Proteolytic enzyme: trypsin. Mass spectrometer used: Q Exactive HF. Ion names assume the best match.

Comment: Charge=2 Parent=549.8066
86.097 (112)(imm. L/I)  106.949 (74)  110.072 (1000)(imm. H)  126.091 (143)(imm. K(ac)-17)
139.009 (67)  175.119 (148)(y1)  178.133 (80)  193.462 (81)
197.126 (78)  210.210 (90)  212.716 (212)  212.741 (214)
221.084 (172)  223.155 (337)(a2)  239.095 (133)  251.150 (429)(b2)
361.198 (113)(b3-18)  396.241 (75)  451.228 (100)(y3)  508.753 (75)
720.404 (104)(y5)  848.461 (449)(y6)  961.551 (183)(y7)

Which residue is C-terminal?
Arginine, i.e. R.

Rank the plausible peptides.
HLQK[+42.0106]VFER (0.99)

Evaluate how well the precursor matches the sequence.
The expected m/z is 549.8064, making the error +0.4 ppm.

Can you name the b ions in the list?
b2.